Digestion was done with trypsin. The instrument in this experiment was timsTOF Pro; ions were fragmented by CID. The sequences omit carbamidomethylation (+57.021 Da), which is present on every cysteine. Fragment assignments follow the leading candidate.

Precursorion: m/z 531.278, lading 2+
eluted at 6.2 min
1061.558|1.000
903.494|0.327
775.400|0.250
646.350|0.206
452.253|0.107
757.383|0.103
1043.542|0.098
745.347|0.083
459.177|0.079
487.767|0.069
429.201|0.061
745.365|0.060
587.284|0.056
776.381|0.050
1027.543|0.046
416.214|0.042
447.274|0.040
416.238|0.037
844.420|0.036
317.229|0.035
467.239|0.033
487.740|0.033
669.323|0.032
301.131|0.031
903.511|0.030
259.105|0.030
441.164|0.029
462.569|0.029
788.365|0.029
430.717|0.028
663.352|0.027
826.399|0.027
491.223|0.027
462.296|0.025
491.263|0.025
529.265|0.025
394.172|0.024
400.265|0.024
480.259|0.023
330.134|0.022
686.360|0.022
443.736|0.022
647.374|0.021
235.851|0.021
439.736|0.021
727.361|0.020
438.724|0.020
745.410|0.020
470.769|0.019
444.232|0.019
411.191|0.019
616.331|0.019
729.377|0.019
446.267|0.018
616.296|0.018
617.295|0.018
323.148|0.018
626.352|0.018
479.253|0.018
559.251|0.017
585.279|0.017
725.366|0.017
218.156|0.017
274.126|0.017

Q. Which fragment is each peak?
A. y2 (218.16); EAE internal (330.13); b4 (416.21); AEEV internal (429.20); y8-NH3++ (443.74); y4 (446.27); y8++ (452.25); EAEE internal (459.18); y9-NH3++ (479.25); y9++ (487.77); b6 (616.30); y6 (646.35); b7 (745.35); y7-H2O (757.38); y7 (775.40); b8-H2O (826.40); b8 (844.42); y8 (903.49); precursor (1061.56)

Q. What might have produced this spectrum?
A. SAKEAEEVAK [0.99]

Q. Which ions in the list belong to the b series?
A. b4, b6, b7 and b8.

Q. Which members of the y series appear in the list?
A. y2, y4, y6, y7, y8 and y9.

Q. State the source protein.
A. 3-oxoacyl-[acyl-carrier-protein] reductase, chloroplastic (At1g24360, P33207), residues 110 to 119; number of other genes with the same peptide: 1.